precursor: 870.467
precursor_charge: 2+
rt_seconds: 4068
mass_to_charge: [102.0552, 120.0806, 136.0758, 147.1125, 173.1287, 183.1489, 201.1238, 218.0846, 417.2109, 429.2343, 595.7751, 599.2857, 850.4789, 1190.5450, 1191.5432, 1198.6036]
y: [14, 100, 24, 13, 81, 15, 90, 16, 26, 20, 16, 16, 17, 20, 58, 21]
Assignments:
- y(1), 147.1125
- y(5), 599.2857
- y(12), 1198.6036
- b(2), 201.1238
- b(4), 429.2343
- a(2), 173.1287
- F immonium, 120.0806
Ranking:
1. TVLDIGTGTGILSM(ox)FAK [good]
Mods: oxidation on M14
Monoisotopic mass: 1738.9175 Da
Explained intensity: 62%
Source protein: Protein arginine N-methyltransferase 9 (Prmt9, Q3U3W5)
Taxon: Mus musculus
Observed mass: 1738.919 Da
Residues whose order the peaks leave open: T1-V2, L3-D4, G6-L12, S13-A16

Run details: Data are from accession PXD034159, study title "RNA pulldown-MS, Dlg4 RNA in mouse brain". Organism(s): Mus musculus. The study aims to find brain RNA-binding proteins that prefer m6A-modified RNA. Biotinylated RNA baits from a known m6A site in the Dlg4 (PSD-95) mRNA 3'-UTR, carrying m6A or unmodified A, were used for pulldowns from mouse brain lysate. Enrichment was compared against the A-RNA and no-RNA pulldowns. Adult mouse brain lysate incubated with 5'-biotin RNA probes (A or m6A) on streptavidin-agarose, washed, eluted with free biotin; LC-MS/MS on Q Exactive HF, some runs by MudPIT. The sample: material: brain lysate; extract: RNA pulldown eluate (biotin elution). Digestion was done with trypsin. MS instrument: Q Exactive HF.